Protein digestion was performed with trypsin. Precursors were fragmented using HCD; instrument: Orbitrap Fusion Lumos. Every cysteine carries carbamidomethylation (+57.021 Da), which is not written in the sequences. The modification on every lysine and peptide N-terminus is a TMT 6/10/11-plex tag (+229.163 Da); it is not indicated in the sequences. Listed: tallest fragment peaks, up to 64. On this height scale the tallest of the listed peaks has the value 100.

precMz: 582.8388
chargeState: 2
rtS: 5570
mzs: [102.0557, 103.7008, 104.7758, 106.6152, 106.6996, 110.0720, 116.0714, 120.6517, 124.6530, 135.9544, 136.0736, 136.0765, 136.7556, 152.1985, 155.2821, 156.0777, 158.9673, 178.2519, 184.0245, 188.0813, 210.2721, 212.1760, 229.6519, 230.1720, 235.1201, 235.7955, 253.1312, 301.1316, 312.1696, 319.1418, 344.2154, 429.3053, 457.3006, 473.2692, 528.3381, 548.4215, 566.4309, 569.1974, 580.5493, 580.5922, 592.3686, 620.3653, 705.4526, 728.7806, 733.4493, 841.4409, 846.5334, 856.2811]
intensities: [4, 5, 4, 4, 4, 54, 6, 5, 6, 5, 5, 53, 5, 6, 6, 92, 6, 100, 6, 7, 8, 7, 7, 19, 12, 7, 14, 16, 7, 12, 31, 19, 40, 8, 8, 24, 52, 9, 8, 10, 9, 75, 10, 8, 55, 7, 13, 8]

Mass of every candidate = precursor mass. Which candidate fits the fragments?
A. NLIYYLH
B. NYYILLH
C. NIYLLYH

Candidate C. Matched ions (b and y): 4 for A, 2 for B and 7 for C.

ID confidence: confident, 99%
Interpreted peaks:
ion	m/z
immonium H	110.0720
immonium Y	136.0765
y1+	156.0777
whole tag	230.1720
y2-H2O+	301.1316
y2+	319.1418
b1+	344.2154
a2+	429.3053
b2+	457.3006
a3+	592.3686
b3+	620.3653
a4+	705.4526
b4+	733.4493
b5+	846.5334